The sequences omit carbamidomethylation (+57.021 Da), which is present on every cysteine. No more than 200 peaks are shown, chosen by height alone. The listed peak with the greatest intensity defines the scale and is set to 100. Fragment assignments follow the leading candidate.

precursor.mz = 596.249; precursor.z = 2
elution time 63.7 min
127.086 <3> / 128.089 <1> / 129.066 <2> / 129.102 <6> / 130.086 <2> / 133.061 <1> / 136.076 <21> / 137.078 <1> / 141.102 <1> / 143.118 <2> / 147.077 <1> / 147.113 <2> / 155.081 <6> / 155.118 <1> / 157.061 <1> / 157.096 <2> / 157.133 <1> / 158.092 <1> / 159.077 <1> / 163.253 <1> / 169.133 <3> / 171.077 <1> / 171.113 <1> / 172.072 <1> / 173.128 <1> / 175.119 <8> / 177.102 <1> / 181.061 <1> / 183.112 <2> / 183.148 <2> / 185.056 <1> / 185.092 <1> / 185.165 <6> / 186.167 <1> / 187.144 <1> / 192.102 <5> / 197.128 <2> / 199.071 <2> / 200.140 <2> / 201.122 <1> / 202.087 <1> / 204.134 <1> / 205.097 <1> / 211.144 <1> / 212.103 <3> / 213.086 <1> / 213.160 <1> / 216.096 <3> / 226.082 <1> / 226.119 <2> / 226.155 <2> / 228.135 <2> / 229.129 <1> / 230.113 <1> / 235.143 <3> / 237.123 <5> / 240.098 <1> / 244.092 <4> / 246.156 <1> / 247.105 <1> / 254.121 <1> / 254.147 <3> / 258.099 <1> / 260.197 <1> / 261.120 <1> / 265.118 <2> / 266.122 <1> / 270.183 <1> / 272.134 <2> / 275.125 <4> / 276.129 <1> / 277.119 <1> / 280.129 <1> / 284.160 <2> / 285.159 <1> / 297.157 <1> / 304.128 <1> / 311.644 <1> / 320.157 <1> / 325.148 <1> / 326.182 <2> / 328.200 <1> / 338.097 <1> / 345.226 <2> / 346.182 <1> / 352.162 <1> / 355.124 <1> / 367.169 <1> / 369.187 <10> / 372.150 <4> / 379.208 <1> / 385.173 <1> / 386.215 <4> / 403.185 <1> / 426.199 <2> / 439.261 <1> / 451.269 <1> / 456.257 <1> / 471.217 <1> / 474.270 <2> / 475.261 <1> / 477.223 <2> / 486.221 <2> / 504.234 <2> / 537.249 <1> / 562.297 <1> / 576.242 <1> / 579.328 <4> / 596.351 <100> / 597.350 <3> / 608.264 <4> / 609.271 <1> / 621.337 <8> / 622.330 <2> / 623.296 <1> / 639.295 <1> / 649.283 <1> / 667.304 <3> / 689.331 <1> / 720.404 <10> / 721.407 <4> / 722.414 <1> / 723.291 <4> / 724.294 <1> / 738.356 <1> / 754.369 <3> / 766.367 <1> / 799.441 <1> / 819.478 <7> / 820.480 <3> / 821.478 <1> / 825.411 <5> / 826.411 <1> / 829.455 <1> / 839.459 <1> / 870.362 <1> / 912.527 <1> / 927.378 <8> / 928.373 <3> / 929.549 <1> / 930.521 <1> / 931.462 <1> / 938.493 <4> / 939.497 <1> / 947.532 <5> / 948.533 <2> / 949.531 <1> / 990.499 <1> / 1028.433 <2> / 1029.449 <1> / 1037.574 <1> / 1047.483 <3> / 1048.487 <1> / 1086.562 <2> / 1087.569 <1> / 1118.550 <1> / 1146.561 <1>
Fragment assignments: 175.119: y1; 346.182: y3; 477.223: y4; 608.264: y5; 723.291: y6; 870.362: y7; 927.378: y8; 1028.433: y9; 265.118: b2; 158.092: y1-NH3; 272.134: y2-NH3; 247.105: b2-H2O; 304.128: b3-H2O; 237.123: a2; 136.076: Imm-Y; 137.078: Imm-Y M+1; 609.271: y5 M+1; 724.294: y6 M+1; 928.373: y8 M+1
Suggested sequence: YTGFDMMGNR
Posterior probability: 99%
Could also be: none close
PTMs: none
Molecular formula: C50H74N14O16S2
Calculated mass: 1190.4849 Da
Matched intensity: 16%
Bond coverage: 8 of 9
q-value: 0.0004
Source protein: Peptide deformylase (dmf, Q1LNG4)
Protein positions: 117-126
Protein's organism: Cupriavidus metallidurans
Order taken from the database: G8-N9
Further peaks fit a co-eluting peptide: NEQVVFEVAR, 2+, precursor 595.81. Ions: 244.092: b2; 246.156: y2; 345.226: y3; 372.150: b3; 471.217: b4; 474.270: y4; 621.337: y5; 720.404: y6; 947.532: y8

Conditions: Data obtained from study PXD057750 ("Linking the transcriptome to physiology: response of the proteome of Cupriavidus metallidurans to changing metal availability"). The sample material stems from Cupriavidus metallidurans CH34. Conditions of this sample: medium: Tris-buffered mineral salt medium with sodium gluconate. Cleavage enzyme: trypsin. Spectra were acquired by HCD fragmentation; the instrument was Orbitrap Exploris 480.